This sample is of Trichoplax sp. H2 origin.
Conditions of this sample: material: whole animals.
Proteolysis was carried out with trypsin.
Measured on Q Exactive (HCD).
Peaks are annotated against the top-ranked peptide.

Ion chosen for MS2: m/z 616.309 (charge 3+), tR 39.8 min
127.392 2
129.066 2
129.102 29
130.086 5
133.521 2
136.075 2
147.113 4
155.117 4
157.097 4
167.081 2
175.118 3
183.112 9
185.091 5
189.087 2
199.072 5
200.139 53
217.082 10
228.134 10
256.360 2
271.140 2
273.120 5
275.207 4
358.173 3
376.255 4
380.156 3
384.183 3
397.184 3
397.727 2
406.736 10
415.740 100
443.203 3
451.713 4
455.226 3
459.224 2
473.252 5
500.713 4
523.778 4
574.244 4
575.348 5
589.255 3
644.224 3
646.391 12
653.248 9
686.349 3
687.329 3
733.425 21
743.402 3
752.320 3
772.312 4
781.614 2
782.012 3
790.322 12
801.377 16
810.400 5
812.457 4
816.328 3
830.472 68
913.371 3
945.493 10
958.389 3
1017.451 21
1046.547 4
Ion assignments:
147.113  y1 +K
275.207  y2 +K
376.255  y3 +T
575.348  y5 +QA
646.391  y6 +A
733.425  y7 +S
830.472  y8 +P
415.740  y8(2+)
945.493  y9 +D
473.252  y9(2+)
1046.547  y10 +T
523.778  y10(2+)
810.400  y15(2+)
228.134  b2 +NL
686.349  b6
801.377  b7 +D
451.713  b8(2+) +T
1017.451  b9 +D
129.102  y1-H2O
130.086  y1-NH3
812.457  y8-H2O
406.736  y8-H2O(2+)
443.203  b8-NH3(2+)
500.713  b9-NH3(2+)
200.139  a2
157.097  int(PS-CO)
167.081  int(PS-H2O)
185.091  int(PS)
189.087  int(TD-CO)
199.072  int(TD-H2O)
217.082  int(TD)
271.140  int(AQA)
358.173  int(KDN)
455.226  int(PSAQA)
Possible sequences:
  NLKDNTDTDPSAQATKK 99%
Chemical formula: C75H127N23O31 | Theoretical neutral mass: 1845.9068 Da | Bond coverage: 11 of 16 | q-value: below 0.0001 | Stretches of unproven order: N1-L2, K3-T6, Q13-A14